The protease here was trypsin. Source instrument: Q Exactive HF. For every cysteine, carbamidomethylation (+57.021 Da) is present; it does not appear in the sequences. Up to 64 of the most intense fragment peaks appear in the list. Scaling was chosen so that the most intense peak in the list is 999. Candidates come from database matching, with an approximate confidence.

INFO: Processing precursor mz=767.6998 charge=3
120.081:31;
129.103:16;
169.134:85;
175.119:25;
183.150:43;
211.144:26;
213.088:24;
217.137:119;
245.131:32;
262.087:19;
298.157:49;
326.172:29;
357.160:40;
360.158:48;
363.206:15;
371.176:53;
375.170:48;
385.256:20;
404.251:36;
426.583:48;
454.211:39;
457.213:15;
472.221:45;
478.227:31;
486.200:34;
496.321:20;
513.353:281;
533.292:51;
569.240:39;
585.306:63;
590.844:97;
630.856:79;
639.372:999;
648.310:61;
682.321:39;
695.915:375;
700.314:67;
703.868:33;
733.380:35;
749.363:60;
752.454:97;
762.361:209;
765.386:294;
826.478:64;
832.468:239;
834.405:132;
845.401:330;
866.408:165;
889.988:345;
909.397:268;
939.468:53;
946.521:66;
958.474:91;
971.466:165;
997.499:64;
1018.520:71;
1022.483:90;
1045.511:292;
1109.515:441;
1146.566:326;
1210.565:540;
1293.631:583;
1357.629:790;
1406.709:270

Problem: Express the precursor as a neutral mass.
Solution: The value is 2300.078 Da, the product of (m/z − 1.00728) and 3.

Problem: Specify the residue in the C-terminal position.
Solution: That is lysine (K).

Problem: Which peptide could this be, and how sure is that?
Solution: IMDPICTLFTSIM(ox)NDEKEK (prob. 99%)

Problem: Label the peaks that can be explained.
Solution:
imm. F: 120.08
y1-H2O+: 129.10
a2+: 217.14
b2+: 245.13
int(DPI): 326.17
int(ICT-H2O): 357.16
b3+: 360.16
int(PIC): 371.18
int(ICT): 375.17
y3+: 404.25
b4+: 457.21
int(PICT): 472.22
int(DPIC): 486.20
y4+: 533.29
int(PICTL): 585.31
y6+: 762.36
y14-CH4SO++: 834.41
y7-CH4SO+: 845.40
y14++: 866.41
y7+: 909.40
y16-CH4SO++: 939.47
y16++: 971.47
y8+: 1022.48
y9-CH4SO+: 1045.51
y9+: 1109.52
y10-CH4SO+: 1146.57
y10+: 1210.57
y11-CH4SO+: 1293.63
y11+: 1357.63
y12-CH4SO+: 1406.71

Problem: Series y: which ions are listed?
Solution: y3, y4, y6, y7, y8, y9, y10, y11, y14 and y16.

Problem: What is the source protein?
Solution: Elongation factor 2, putative (BN1205_043820, B6KID3, Toxoplasma gondii), residues 267 to 285.